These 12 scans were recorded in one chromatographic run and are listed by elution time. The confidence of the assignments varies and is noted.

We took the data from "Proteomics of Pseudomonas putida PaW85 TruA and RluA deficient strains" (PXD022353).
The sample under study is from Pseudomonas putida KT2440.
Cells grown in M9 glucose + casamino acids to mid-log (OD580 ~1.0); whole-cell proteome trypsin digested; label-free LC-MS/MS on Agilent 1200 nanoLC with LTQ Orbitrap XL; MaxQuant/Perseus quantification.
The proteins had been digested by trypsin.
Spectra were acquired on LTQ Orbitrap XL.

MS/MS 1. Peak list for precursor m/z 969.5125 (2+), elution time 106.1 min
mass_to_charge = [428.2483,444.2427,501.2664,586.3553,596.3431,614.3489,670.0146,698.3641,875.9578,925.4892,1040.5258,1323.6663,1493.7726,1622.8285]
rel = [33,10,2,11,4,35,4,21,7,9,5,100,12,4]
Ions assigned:
- 428.2483: internal KEGL
- 444.2427: b4
- 501.2664: b5
- 586.3553: a6
- 596.3431: b6-H2O
- 614.3489: b6
- 698.3641: y6
- 875.9578: y16^2
- 925.4892: y8
- 1040.5258: y9
- 1323.6663: y12
- 1493.7726: y14
- 1622.8285: y15
Proposed peptide: SVKEGLPSVDVQPSMHVK picked at isotope +1
Conf.: 90%
Theoretical neutral mass: 1936.0088 Da
From protein: Glycosyl transferase (PP_1786, Q88LZ0)

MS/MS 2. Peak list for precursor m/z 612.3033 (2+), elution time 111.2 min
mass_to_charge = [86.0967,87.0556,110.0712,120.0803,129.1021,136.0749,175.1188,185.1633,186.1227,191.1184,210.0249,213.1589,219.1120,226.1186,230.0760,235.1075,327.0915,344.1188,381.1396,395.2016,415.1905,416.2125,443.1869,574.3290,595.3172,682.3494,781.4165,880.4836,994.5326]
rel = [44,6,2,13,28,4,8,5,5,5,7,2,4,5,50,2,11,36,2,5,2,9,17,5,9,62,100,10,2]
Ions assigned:
- 86.0967: L/I immonium
- 87.0556: N immonium
- 136.0749: Y immonium
- 175.1188: y1
- 230.0760: b2
- 327.0915: b3-NH3
- 344.1188: b3
- 395.2016: y3
- 415.1905: a4
- 443.1869: b4
- 595.3172: y5
- 682.3494: y6
- 781.4165: y7
- 880.4836: y8
- 994.5326: y9
Proposed peptide: N[+0.9840]NNVVSSIYGR
Conf.: 55%
Other candidates: NN[+0.9840]NVVSSIYGR (prob. 45%)
From protein: Glyceraldehyde-3-phosphate dehydrogenase (gapB, Q88KZ0)

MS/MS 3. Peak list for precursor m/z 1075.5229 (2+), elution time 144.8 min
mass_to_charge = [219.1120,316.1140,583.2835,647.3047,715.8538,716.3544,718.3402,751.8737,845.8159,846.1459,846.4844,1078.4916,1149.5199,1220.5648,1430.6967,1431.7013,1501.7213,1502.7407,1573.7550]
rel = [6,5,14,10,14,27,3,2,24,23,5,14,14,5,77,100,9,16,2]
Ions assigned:
- 219.1120: b2
- 316.1140: internal DEA
- 583.2835: y5
- 647.3047: b6
- 715.8538: y14^2
- 716.3544: y14^2 iso1
- 718.3402: b7
- 1078.4916: y10
- 1149.5199: y11
- 1220.5648: y12
- 1430.6967: y14
- 1431.7013: y14 iso1
- 1501.7213: y15
Proposed peptide: AFLDEAAPLAAGSHVDSTGYR picked at isotope +2
Conf.: 90%
Theoretical neutral mass: 2147.0283 Da
From protein: Malate synthase G (glcB, Q88QX8)

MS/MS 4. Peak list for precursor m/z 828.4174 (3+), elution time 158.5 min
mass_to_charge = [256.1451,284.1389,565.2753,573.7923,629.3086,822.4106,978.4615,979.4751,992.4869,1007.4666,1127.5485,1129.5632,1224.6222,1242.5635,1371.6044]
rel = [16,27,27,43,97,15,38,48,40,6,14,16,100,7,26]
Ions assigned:
- 565.2753: b9^2
- 629.3086: b10^2
- 992.4869: b8
- 1129.5632: b9
- 1224.6222: y10
Proposed peptide: RLDANFFQHQPYLDEFNKAK picked at isotope +2
Conf.: 60%

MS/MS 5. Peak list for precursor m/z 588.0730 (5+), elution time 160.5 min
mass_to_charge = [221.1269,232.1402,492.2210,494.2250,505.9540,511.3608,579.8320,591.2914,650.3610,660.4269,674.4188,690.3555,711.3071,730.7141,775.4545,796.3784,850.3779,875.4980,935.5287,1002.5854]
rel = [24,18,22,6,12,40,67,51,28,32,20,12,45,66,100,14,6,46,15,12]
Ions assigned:
- 221.1269: a2
- 232.1402: y2
- 492.2210: y4
- 494.2250: y8^2
- 591.2914: y5
- 690.3555: y6
- 711.3071: y18^3
- 850.3779: y7
Proposed peptide: FTDIQKAPGGEGFNHWYHC[+57.0215]VVMEGR picked at isotope +1
Conf.: 85%
Theoretical neutral mass: 2934.3330 Da
From protein: Pseudouridine synthase (rluB, A0A140FWP7)

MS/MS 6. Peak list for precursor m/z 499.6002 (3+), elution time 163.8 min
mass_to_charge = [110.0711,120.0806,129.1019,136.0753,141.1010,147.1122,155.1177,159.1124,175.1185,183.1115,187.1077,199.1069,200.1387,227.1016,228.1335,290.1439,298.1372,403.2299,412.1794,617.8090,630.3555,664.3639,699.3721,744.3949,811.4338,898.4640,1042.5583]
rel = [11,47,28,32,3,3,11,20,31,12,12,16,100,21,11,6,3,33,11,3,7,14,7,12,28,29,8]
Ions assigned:
- 175.1185: y1
- 199.1069: internal PE-CO
- 200.1387: a2
- 227.1016: internal PE
- 228.1335: b2
- 290.1439: y2
- 298.1372: internal PEA
- 403.2299: y3
- 412.1794: internal PEAN
- 630.3555: y5
- 744.3949: y6
- 1042.5583: y9
Proposed peptide: NIPEANLNNILDR picked at isotope +1
Conf.: 99%
Theoretical neutral mass: 1494.7791 Da
From protein: Aspartate--tRNA(Asp/Asn) ligase (aspS, Q88NJ4)

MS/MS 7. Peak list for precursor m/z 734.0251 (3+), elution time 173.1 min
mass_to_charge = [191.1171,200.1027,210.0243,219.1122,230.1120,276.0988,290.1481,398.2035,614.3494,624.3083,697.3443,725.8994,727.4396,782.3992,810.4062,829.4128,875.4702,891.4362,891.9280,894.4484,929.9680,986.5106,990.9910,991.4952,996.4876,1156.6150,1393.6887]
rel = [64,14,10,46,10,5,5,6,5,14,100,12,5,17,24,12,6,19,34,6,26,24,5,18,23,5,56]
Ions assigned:
- 191.1171: a2
- 200.1027: internal AQ
- 219.1122: b2
- 276.0988: internal SMG
- 290.1481: b3
- 398.2035: internal PDGK
- 624.3083: y5
- 697.3443: y12^2
- 782.3992: y14^2
- 810.4062: y7
- 891.4362: y16^2
- 990.9910: y18^2
- 991.4952: y18^2 iso1
- 996.4876: y8
- 1393.6887: y12
Proposed peptide: AFAQSMGIPDGKWSVSFQSR picked at isotope +1
Conf.: 90%
Theoretical neutral mass: 2198.0579 Da
From protein: Ferrochelatase (hemH, Q88PV4)

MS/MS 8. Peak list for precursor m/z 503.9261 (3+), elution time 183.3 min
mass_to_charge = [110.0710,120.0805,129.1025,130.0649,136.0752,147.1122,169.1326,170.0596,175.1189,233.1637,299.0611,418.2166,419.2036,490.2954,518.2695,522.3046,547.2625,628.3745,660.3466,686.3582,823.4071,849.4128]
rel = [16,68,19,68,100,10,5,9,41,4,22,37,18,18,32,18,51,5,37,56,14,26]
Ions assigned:
- 120.0805: F immonium
- 136.0752: Y immonium
- 175.1189: y1
- 418.2166: y3
- 419.2036: b3
- 518.2695: b4
- 547.2625: y4
- 660.3466: y5
- 686.3582: b6
- 823.4071: y6
- 849.4128: b7
Proposed peptide: RFDVPAYLEGWR picked at isotope +1
Conf.: 99%
Theoretical neutral mass: 1507.7572 Da
From protein: Uncharacterized protein (PP_5464, A0A140FW13)

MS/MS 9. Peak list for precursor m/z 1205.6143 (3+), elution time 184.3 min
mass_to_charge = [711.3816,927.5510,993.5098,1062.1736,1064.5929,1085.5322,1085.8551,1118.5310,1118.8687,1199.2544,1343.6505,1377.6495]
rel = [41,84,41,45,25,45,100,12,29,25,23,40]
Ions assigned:
- 711.3816: y13^2
- 927.5510: y9
- 993.5098: b8
- 1064.5929: y10
- 1199.2544: parent-NH3^3
- 1343.6505: b24^2
Proposed peptide: RFQVYGELPVEGGSVMLVDDYGHHPTEVAAVIK picked at isotope +2
Conf.: 60%

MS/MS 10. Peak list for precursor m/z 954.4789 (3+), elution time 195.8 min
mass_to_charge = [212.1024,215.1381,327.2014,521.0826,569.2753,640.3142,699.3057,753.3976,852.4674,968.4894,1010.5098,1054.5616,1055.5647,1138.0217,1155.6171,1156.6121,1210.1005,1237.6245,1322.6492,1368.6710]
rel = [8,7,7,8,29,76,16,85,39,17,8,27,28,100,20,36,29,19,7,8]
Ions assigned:
- 215.1381: b2
- 569.2753: y4
- 640.3142: y5
- 753.3976: y6
- 852.4674: y7
- 1054.5616: y9
- 1055.5647: y9 iso1
- 1155.6171: y10
- 1156.6121: y10 iso1
Proposed peptide: ITYYLDRPDVM[+15.9949]SSFTTTVIAEQHR picked at isotope +2
Conf.: 90%
Theoretical neutral mass: 2858.3909 Da
From protein: Aminopeptidase N (pepN, A0A1Q9R4A9)

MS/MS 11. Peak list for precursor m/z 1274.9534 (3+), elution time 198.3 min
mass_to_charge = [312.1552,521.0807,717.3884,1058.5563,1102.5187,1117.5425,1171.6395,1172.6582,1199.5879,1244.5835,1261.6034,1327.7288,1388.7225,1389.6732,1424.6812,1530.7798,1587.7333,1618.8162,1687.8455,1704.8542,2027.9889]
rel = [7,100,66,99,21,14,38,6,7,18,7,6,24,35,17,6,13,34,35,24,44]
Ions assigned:
- 312.1552: internal PVD
- 717.3884: y8
- 1058.5563: y12
- 1117.5425: y24^2
- 1171.6395: y13
- 1244.5835: b11-NH3
- 1261.6034: b11
- 1424.6812: b12
- 1530.7798: y17
- 1587.7333: b13
- 1687.8455: y19-NH3
- 1704.8542: y19
Proposed peptide: QLQTYAEEQGLYYPVDFASSGSSQIGGNIGTNAGGIK picked at isotope +2
Conf.: 60%

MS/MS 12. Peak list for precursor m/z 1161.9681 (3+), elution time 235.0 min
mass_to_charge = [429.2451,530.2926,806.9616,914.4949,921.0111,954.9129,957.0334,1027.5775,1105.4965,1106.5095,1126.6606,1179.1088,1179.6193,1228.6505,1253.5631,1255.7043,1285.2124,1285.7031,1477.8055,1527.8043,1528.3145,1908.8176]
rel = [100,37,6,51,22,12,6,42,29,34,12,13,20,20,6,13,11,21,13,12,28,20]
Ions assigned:
- 429.2451: y4
- 530.2926: y5
- 806.9616: b15^2
- 914.4949: y9
- 921.0111: b17^2
- 1027.5775: y10
- 1126.6606: y11
- 1179.1088: b22^2
- 1179.6193: b22^2 iso1
- 1228.6505: b23^2
- 1255.7043: y12
- 1285.2124: b24^2
- 1285.7031: b24^2 iso1
- 1527.8043: b29^2
- 1528.3145: b29^2 iso1
Proposed peptide: KGEDLFLRVPVGTTVIDASTQEVIGDLVTPGQK picked at isotope +1
Conf.: 90%
Theoretical neutral mass: 3481.8668 Da
From protein: GTPase Obg (obg, Q88Q08)